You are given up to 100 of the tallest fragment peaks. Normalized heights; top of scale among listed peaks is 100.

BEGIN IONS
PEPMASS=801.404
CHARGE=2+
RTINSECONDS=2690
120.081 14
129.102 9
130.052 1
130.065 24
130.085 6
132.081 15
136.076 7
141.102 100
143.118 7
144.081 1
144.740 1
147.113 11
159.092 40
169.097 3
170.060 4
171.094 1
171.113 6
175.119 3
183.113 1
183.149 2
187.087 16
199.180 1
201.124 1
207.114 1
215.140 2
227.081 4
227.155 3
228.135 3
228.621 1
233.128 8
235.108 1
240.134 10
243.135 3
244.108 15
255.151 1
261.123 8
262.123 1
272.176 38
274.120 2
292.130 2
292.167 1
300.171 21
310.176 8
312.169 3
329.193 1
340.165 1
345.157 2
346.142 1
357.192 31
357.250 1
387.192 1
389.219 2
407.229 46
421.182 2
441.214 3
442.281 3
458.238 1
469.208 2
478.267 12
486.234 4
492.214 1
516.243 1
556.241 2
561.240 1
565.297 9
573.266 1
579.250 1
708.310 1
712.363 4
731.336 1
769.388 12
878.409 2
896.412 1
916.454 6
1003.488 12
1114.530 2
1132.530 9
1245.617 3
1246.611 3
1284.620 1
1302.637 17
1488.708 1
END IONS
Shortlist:
* IWGLESFGFSAPYK | 0.99
Mods: none
Chemical formula: C79H108N16O20
Theoretical neutral mass: 1600.7926 Da
Backbone bonds with an ion: 13 of 13
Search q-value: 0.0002
Marked peaks: 147.113: y1, 310.176: y2, 407.229: y3, 478.267: y4, 565.297: y5, 712.363: y6, 769.388: y7, 916.454: y8, 1003.488: y9, 1132.530: y10, 1245.617: y11, 1302.637: y12, 1488.708: y13, 300.171: b2, 357.192: b3, 129.102: y1-H2O, 130.085: y1-NH3, 292.167: y2-H2O, 389.219: y3-H2O, 1114.530: y10-H2O, 1284.620: y12-H2O, 272.176: a2, 141.102: internal-AP-CO, 143.118: internal-GL-CO, 169.097: internal-AP, 171.113: internal-GL, 207.114: internal-SF-CO, 215.140: internal-LE-CO, 233.128: internal-PY-CO, 235.108: internal-SF, 243.135: internal-LE, 244.108: internal-WG, 261.123: internal-PY, 274.120: internal-SFG-H2O, 292.130: internal-SFG, 486.234: internal-WGLE, 120.081: imm F, 136.076: imm Y, 159.092: imm W, 1246.611: y11 isotope

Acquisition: Proteins were subjected to digestion with trypsin. Fragmentation by HCD; spectra measured on Q Exactive HF.